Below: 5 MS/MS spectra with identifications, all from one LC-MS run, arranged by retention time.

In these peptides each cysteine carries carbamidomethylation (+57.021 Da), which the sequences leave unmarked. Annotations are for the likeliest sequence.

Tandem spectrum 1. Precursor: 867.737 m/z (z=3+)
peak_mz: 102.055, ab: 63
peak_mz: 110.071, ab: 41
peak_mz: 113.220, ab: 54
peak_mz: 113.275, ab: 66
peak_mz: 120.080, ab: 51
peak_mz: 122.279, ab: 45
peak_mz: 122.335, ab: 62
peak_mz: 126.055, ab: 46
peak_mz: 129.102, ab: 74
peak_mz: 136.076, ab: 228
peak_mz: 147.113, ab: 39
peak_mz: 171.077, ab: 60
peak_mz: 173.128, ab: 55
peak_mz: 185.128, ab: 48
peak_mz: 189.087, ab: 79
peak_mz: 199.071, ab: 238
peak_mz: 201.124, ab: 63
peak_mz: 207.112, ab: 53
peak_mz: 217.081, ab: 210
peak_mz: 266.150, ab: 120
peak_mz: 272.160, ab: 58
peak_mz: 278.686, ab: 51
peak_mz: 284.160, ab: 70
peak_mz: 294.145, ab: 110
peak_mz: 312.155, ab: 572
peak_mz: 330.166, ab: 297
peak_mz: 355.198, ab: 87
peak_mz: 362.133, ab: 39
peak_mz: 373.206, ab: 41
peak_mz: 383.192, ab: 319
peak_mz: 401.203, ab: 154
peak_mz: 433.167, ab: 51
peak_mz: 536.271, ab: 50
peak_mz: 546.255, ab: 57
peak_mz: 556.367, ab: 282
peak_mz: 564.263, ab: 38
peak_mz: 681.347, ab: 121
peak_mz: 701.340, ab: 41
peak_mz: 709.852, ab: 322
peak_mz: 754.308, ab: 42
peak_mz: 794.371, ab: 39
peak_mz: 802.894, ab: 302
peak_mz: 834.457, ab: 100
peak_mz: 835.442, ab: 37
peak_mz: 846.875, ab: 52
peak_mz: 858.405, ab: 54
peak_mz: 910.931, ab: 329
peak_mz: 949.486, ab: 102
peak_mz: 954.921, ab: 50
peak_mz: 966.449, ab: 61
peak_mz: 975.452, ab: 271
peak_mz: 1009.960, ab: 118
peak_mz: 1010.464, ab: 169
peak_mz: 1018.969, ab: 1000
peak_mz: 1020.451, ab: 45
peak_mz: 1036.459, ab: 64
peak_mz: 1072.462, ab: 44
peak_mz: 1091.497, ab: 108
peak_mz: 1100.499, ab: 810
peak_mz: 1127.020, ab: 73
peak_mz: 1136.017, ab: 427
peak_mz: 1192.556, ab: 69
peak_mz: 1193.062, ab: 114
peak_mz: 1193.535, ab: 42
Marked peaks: [(147.113, "y(1)"), (556.367, "y(4)"), (278.686, "y(4)^2"), (834.457, "y(6)"), (949.486, "y(7)"), (681.347, "y(11)^2"), (709.852, "y(12)^2"), (802.894, "y(13)^2"), (910.931, "y(15)^2"), (975.452, "y(16)^2"), (1018.969, "y(17)^2"), (1100.499, "y(18)^2"), (1136.017, "y(19)^2"), (1192.556, "y(20)^2"), (217.081, "b(2)"), (330.166, "b(3)"), (401.203, "b(4)"), (564.263, "b(5)"), (129.102, "y(1)-H2O"), (701.340, "y(12)-NH3^2"), (858.405, "y(14)-H2O^2"), (966.449, "y(16)-H2O^2"), (1009.960, "y(17)-H2O^2"), (1010.464, "y(17)-NH3^2"), (1091.497, "y(18)-H2O^2"), (1127.020, "y(19)-H2O^2"), (199.071, "b(2)-H2O"), (312.155, "b(3)-H2O"), (383.192, "b(4)-H2O"), (546.255, "b(5)-H2O"), (102.055, "a(1)"), (189.087, "a(2)"), (373.206, "a(4)"), (536.271, "a(5)"), (173.128, "internal SL-CO"), (185.128, "internal LA"), (201.124, "internal SL"), (272.160, "internal SLA"), (355.198, "internal GPSL"), (136.076, "Y immonium"), (1193.062, "y(20)^2 iso1")]
Top candidate: ESLAYSESEWGPSLDDYDRRPK isolated at M+1 (confidence 0.99)
Formula: C113H166N30O41
Explained intensity: 86%
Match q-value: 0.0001
Neutral mass: 2600.189 Da (M+1 peak)

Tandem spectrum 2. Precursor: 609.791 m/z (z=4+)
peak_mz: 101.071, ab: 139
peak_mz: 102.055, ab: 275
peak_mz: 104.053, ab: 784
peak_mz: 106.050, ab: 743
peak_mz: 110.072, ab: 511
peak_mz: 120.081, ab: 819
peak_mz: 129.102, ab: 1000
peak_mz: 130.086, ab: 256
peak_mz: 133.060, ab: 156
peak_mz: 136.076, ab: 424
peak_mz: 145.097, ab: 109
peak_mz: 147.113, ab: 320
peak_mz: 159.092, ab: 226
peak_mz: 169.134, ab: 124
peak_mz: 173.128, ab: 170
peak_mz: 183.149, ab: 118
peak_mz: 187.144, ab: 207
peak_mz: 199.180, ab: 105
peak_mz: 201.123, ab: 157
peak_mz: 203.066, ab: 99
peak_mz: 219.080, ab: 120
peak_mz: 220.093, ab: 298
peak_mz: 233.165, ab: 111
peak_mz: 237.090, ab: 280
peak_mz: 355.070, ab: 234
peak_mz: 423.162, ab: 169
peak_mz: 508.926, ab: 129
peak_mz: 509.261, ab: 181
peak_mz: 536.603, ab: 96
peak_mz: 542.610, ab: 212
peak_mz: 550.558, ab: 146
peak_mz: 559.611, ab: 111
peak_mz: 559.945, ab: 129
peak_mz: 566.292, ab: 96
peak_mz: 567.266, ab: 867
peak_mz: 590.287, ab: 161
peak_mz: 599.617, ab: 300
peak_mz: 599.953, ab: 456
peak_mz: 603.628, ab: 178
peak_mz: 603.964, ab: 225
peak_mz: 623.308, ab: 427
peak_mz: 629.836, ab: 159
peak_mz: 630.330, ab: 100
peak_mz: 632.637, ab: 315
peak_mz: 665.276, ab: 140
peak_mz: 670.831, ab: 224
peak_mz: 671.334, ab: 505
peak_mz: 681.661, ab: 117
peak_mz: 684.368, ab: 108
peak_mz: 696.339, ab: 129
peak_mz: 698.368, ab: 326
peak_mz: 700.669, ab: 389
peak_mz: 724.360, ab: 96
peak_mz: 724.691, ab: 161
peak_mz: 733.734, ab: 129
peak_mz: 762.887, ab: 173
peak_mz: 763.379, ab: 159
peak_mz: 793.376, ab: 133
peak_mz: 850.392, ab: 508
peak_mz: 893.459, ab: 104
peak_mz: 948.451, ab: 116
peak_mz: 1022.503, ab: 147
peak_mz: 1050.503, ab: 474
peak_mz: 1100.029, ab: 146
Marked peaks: [(106.050, "y(1)"), (237.090, "y(2)"), (665.276, "b(5)"), (793.376, "b(13)^2"), (850.392, "b(14)^2"), (567.266, "b(14)^3"), (599.617, "b(15)^3"), (948.451, "b(16)^2"), (632.637, "b(16)^3"), (681.661, "b(17)^3"), (1050.503, "b(18)^2"), (700.669, "b(18)^3"), (1100.029, "b(19)^2"), (219.080, "y(2)-H2O"), (173.128, "internal SI-CO"), (201.123, "internal SI"), (102.055, "E immonium"), (104.053, "M immonium"), (110.072, "H immonium"), (120.081, "F immonium"), (136.076, "Y immonium"), (599.953, "b(15)^3 iso1")]
Top candidate: KDYEEIGPSICRHNPVFGVMS isolated at M+1 (confidence 0.90)
Formula: C106H163N29O33S2
Explained intensity: 50%
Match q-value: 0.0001
Neutral mass: 2435.135 Da (M+1 peak)

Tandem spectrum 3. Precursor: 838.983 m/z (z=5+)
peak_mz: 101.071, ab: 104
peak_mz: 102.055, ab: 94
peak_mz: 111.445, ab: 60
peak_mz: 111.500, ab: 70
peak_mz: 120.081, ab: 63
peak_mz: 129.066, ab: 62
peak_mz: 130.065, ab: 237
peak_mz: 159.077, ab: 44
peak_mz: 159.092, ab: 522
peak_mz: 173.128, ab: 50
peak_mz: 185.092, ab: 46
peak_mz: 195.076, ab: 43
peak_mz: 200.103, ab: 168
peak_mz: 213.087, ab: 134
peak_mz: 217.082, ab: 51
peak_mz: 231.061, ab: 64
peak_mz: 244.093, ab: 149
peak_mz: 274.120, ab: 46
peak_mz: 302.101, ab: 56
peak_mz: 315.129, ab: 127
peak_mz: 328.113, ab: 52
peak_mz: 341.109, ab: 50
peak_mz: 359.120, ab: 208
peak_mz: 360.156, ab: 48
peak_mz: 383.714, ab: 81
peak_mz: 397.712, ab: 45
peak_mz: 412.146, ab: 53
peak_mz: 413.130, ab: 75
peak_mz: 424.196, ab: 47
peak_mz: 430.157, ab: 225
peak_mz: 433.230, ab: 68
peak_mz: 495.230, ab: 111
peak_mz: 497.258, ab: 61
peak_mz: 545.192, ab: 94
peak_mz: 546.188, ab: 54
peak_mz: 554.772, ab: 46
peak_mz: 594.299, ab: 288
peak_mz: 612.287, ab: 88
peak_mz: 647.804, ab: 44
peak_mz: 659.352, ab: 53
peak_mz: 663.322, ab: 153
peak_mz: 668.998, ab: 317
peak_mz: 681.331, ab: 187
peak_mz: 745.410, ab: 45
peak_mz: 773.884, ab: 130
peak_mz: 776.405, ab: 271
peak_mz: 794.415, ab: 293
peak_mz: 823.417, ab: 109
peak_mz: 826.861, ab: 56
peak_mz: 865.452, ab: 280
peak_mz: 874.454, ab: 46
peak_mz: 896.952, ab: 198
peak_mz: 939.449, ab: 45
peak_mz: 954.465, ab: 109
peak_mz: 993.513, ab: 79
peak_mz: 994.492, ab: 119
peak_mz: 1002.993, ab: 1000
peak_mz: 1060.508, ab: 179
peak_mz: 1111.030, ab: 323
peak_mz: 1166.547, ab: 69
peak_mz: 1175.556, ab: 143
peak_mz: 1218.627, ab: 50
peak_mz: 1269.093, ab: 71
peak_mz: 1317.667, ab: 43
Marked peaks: [(745.410, "y(6)"), (874.454, "y(7)"), (1218.627, "y(10)"), (659.352, "y(11)^2"), (773.884, "y(13)^2"), (823.417, "y(14)^2"), (896.952, "y(15)^2"), (954.465, "y(16)^2"), (1002.993, "y(17)^2"), (668.998, "y(17)^3"), (1060.508, "y(18)^2"), (1111.030, "y(19)^2"), (1175.556, "y(20)^2"), (159.077, "b(2)"), (424.196, "b(5)"), (495.230, "b(6)"), (594.299, "b(7)"), (681.331, "b(8)"), (794.415, "b(9)"), (397.712, "b(9)^2"), (865.452, "b(10)"), (433.230, "b(10)^2"), (993.513, "b(11)"), (497.258, "b(11)^2"), (554.772, "b(12)^2"), (612.287, "b(13)^2"), (647.804, "b(14)^2"), (826.861, "b(18)^2"), (1166.547, "y(20)-H2O^2"), (663.322, "b(8)-H2O"), (776.405, "b(9)-H2O"), (129.066, "internal AG"), (185.092, "internal DP-CO"), (200.103, "internal AQ"), (213.087, "internal DP"), (217.082, "internal TD"), (231.061, "internal DD"), (244.093, "internal QD"), (315.129, "internal AQD"), (328.113, "internal DPD"), (359.120, "internal QDD"), (360.156, "internal PDF"), (430.157, "internal AQDD"), (101.071, "Q immonium"), (102.055, "E immonium"), (120.081, "F immonium"), (159.092, "W immonium")]
Top candidate: ASAGHAVSIAQDDAGADDWETDPDFVNDVSEKEQRWGAK isolated at M+3 (confidence 0.99)
Formula: C178H263N51O67
Explained intensity: 85%
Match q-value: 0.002
Neutral mass: 4189.879 Da (M+3 peak)

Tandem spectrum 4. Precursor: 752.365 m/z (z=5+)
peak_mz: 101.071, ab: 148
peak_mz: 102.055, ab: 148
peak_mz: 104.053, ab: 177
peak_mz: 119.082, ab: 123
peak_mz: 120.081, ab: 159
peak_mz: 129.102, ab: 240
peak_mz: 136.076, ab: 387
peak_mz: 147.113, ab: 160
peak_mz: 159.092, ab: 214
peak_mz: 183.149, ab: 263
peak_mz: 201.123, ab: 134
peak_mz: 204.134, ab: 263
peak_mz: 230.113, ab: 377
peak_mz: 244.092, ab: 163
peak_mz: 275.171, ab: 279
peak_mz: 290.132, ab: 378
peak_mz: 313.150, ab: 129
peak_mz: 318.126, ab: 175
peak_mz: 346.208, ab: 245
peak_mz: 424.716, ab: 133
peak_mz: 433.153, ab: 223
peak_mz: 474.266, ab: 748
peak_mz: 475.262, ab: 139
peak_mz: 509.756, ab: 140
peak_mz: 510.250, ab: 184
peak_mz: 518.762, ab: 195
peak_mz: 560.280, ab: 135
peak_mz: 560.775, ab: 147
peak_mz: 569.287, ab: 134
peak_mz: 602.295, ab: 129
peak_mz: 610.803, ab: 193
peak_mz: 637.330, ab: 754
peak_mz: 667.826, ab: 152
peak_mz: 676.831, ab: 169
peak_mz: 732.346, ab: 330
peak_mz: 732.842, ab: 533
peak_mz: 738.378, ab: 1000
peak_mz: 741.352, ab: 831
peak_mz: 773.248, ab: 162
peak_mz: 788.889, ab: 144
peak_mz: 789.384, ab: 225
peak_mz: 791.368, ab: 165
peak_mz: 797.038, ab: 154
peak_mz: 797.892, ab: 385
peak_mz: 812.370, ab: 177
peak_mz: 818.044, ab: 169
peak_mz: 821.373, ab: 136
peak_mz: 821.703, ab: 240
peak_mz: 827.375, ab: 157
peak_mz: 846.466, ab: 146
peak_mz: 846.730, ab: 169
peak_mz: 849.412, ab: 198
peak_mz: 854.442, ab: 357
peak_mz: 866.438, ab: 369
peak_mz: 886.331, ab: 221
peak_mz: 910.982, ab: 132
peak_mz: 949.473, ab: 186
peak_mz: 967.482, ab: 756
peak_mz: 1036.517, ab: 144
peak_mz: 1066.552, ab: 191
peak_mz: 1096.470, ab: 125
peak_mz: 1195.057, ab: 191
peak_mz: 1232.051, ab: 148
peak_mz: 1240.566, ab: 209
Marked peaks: [(147.113, "y(1)"), (204.134, "y(2)"), (275.171, "y(3)"), (346.208, "y(4)"), (474.266, "y(6)"), (637.330, "y(7)"), (738.378, "y(8)"), (866.438, "y(9)"), (967.482, "y(10)"), (1066.552, "y(11)"), (1036.517, "b(9)"), (518.762, "b(9)^2"), (569.287, "b(10)^2"), (676.831, "b(12)^2"), (741.352, "b(13)^2"), (797.892, "b(14)^2"), (854.442, "b(15)^2"), (1240.566, "b(22)^2"), (827.375, "b(22)^3"), (129.102, "y(1)-H2O"), (849.412, "y(9)-NH3"), (424.716, "y(9)-H2O^2"), (949.473, "y(10)-H2O"), (509.756, "b(9)-H2O^2"), (510.250, "b(9)-NH3^2"), (560.280, "b(10)-H2O^2"), (560.775, "b(10)-NH3^2"), (610.803, "b(11)-H2O^2"), (667.826, "b(12)-H2O^2"), (732.346, "b(13)-H2O^2"), (732.842, "b(13)-NH3^2"), (788.889, "b(14)-H2O^2"), (789.384, "b(14)-NH3^2"), (1232.051, "b(22)-NH3^2"), (101.071, "a(1)"), (201.123, "internal SL"), (230.113, "internal TQ"), (244.092, "internal NE"), (102.055, "E immonium"), (136.076, "Y immonium")]
Top candidate: QHRLDGSLETTNEILDSASHDCPLVTQTYGAAAGK isolated at M+2 (confidence 0.99)
Formula: C157H251N47O58S
Explained intensity: 73%
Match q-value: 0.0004
Neutral mass: 3756.789 Da (M+2 peak)

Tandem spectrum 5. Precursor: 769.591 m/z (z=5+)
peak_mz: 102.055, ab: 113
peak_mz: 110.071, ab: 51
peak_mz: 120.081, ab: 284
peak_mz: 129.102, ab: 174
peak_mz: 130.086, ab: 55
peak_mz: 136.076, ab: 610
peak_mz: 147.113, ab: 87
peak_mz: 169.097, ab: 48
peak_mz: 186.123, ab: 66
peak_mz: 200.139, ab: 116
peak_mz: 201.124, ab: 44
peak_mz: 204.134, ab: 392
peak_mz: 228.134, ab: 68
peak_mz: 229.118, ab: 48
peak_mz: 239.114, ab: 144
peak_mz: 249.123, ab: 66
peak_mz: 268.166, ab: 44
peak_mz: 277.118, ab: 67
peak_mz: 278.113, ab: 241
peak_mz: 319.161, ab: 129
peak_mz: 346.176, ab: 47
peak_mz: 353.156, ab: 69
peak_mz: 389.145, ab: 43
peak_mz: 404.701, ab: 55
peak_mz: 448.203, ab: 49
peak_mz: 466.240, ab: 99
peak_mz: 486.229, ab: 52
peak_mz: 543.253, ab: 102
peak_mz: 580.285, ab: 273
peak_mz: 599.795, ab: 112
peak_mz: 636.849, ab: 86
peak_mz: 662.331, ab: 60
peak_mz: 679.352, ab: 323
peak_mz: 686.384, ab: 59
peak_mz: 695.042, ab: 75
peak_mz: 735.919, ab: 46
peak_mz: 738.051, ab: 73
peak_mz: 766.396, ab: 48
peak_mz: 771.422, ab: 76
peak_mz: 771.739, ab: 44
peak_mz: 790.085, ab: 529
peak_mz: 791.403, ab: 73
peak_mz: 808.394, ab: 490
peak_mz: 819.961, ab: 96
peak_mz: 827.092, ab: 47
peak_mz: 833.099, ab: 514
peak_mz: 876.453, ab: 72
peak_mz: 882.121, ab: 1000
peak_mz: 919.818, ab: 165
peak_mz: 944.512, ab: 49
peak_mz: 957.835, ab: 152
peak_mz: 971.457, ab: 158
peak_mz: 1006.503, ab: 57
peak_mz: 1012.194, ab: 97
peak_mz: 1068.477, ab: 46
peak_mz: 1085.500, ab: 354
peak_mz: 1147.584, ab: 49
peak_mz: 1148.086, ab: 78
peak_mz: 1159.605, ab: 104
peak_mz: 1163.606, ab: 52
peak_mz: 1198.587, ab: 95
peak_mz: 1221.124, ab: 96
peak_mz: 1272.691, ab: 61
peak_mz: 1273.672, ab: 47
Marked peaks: [(147.113, "y(1)"), (204.134, "y(2)"), (319.161, "y(3)"), (448.203, "y(4)"), (944.512, "y(9)"), (1159.605, "y(11)"), (1272.691, "y(12)"), (636.849, "y(12)^2"), (686.384, "y(13)^2"), (735.919, "y(14)^2"), (819.961, "y(16)^2"), (695.042, "y(20)^3"), (738.051, "y(21)^3"), (790.085, "y(23)^3"), (833.099, "y(24)^3"), (882.121, "y(25)^3"), (919.818, "y(26)^3"), (957.835, "y(27)^3"), (239.114, "b(2)"), (353.156, "b(3)"), (466.240, "b(4)"), (580.285, "b(5)"), (679.352, "b(6)"), (808.394, "b(7)"), (404.701, "b(7)^2"), (971.457, "b(8)"), (486.229, "b(8)^2"), (1085.500, "b(9)"), (543.253, "b(9)^2"), (1198.587, "b(10)"), (599.795, "b(10)^2"), (129.102, "y(1)-H2O"), (130.086, "y(1)-NH3"), (186.123, "y(2)-H2O"), (662.331, "b(6)-NH3"), (1068.477, "b(9)-NH3"), (169.097, "internal AP"), (200.139, "internal NL-CO"), (201.124, "internal IS"), (228.134, "internal NL"), (229.118, "internal VE"), (249.123, "internal FE-CO"), (268.166, "internal PAV"), (277.118, "internal FE"), (278.113, "internal YN"), (102.055, "E immonium"), (110.071, "H immonium"), (120.081, "F immonium"), (136.076, "Y immonium")]
Top candidate: THNLNVEYNIFEGVECRGAPAVVISQGRVALEDGK isolated at M+2 (confidence 0.99)
Formula: C166H265N49O54S
Explained intensity: 90%
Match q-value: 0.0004
Neutral mass: 3842.919 Da (M+2 peak)

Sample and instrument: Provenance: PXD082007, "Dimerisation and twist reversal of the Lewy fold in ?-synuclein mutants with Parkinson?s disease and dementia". The origin of the sample is Homo sapiens. Conditions of this sample: material: brain; extract: sarkosyl-insoluble fraction; clinical group: Parkinson's disease; method: label-free LC-MS/MS, Q Exactive Plus. Digest: trypsin. Fragmentation by HCD.